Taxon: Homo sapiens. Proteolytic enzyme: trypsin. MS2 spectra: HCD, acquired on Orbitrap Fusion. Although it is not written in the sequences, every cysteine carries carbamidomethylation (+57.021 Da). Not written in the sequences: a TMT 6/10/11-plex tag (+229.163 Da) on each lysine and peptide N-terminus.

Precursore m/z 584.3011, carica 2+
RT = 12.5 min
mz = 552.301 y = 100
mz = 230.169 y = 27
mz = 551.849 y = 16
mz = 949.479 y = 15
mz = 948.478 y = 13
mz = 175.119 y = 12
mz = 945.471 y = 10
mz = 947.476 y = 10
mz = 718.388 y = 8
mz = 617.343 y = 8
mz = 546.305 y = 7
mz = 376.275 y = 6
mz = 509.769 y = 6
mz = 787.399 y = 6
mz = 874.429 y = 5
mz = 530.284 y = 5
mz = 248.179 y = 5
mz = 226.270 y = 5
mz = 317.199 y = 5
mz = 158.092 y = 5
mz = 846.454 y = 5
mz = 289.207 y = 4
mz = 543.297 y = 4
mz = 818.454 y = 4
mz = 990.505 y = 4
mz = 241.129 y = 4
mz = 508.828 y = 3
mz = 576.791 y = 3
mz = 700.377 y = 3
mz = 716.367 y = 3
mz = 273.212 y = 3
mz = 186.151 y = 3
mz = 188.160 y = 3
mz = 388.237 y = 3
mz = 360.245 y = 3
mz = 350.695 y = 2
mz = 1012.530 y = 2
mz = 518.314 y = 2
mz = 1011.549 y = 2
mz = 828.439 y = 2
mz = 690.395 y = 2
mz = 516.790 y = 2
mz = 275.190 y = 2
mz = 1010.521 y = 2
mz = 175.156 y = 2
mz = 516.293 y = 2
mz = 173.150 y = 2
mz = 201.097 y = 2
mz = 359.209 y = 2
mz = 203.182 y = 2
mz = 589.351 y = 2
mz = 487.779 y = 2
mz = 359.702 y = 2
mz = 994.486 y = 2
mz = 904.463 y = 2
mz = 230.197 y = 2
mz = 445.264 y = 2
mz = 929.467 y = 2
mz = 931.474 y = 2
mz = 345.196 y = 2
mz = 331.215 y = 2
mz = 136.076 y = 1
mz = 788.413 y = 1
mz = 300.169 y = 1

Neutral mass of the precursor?
Taking the proton mass 1.00728 off the m/z and then multiplying by 2 gives 1166.588 Da.

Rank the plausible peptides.
SAGTATQM[Oxidation]R (prob. 0.99)

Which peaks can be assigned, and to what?
m/z 552.301: prec-CH4SO 2+
m/z 230.169: whole tag
m/z 175.119: y_1
m/z 718.388: b_6
m/z 617.343: b_5
m/z 546.305: b_4
m/z 787.399: y_8-CH4SO
m/z 317.199: b_1
m/z 158.092: y_1-NH3
m/z 846.454: b_7
m/z 289.207: a_1
m/z 818.454: a_7
m/z 700.377: b_6-H2O
m/z 716.367: y_7-CH4SO
m/z 388.237: b_2
m/z 360.245: a_2
m/z 518.314: a_4
m/z 828.439: b_7-H2O
m/z 690.395: a_6
m/z 589.351: a_5
m/z 445.264: b_3

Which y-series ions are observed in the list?
y1.

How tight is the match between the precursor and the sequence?
m/z (calc) = 584.3031; error = -3.4 ppm.

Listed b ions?
b1, b2, b3, b4, b5, b6 and b7.